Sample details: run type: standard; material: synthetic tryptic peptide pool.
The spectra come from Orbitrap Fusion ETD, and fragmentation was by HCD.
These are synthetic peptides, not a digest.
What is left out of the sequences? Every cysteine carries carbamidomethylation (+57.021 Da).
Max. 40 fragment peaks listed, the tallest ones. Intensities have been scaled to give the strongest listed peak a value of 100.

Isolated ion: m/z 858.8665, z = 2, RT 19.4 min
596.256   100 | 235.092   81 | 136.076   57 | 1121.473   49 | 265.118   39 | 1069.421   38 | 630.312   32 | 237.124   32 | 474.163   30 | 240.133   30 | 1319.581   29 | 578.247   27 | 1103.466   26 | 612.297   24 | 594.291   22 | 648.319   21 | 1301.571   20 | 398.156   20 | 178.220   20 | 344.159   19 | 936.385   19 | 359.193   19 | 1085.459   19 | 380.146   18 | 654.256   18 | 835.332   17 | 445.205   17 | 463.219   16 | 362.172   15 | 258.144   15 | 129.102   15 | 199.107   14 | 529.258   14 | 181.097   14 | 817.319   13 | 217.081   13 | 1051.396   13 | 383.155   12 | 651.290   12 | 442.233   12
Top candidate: EKTTSTPDCTPTYTD (90%)
Elemental formula: C70H109N17O31S
Mass error: -0.7 ppm
Intensity explained: 81%
Bonds covered: 6 of 14
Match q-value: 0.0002
Precursor neutral mass: 1715.718 Da
Order not fixed by the main ion series: E1-K2, T4-T6, P7-T10, P11-T12, T14-D15
Peaks accounted for:
596.256   100 (y5) | 235.092   81 (y2) | 136.076   57 (immonium Y) | 1121.473   49 (b10) | 265.118   39 (internal TY) | 1069.421   38 (y9) | 630.312   32 (b6-H2O) | 237.124   32 (internal TY-CO) | 474.163   30 (internal TPDC) | 240.133   30 (b2-H2O) | 1319.581   29 (b12) | 578.247   27 (y5-H2O) | 1103.466   26 (b10-H2O) | 612.297   24 (none) | 594.291   22 (none) | 648.319   21 (b6) | 1301.571   20 (b12-H2O) | 398.156   20 (y3) | 178.220   20 (none) | 344.159   19 (internal PTY-H2O) | 936.385   19 (none) | 359.193   19 (b3) | 1085.459   19 (none) | 380.146   18 (y3-H2O) | 654.256   18 (none) | 835.332   17 (none) | 445.205   17 (none) | 463.219   16 (internal TPTY) | 362.172   15 (internal PTY) | 258.144   15 (b2) | 129.102   15 (none) | 199.107   14 (internal TP) | 529.258   14 (b5-H2O) | 181.097   14 (internal TP-H2O) | 817.319   13 (none) | 217.081   13 (y2-H2O) | 1051.396   13 (y9-H2O) | 383.155   12 (none) | 651.290   12 (b12-H2O++) | 442.233   12 (b4-H2O)